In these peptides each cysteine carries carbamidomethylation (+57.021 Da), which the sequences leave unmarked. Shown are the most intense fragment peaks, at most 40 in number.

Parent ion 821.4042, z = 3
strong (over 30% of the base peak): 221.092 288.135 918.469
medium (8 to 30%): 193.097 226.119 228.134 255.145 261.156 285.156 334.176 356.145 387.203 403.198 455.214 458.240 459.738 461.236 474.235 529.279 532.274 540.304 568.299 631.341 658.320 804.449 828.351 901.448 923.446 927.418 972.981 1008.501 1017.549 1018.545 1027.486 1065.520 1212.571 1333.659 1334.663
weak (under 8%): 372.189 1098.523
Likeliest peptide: YGLNAVCTHLGCVVPW[Trp->Kynurenin]VAAENK
Reliability: 40%
Competing matches: none
Observed mass: 2461.191 Da
Ions assigned: a2 = 193.097; b2 = 221.092; int(LN) = 228.134; y2 = 261.156; int(GLN) = 285.156; int(PW[Trp->Kynurenin]) = 288.135; b3 = 334.176; y3-H2O = 372.189; int(VPW[Trp->Kynurenin]) = 387.203; int(PW[Trp->Kynurenin]VA) = 458.240; y8^2 = 459.738; y4 = 461.236; int(PW[Trp->Kynurenin]VAA) = 529.279; y5 = 532.274; y6 = 631.341; int(PW[Trp->Kynurenin]VAAE) = 658.320; y8-NH3 = 901.448; y8 = 918.469; y12 = 1333.659

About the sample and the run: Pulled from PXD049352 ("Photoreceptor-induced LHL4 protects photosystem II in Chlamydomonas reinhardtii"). The sample material stems from Chlamydomonas reinhardtii. The study examines how the LHC-like protein LHL4, induced by UV-B and blue light photoreceptor signalling in Chlamydomonas reinhardtii, protects photosystem II under light stress. Crosslinking mass spectrometry was applied to LHL4-containing blue native gel bands from thylakoids to map its interaction with monomeric photosystem II core complexes. Enzyme: trypsin. The instrument used was Orbitrap Exploris 480.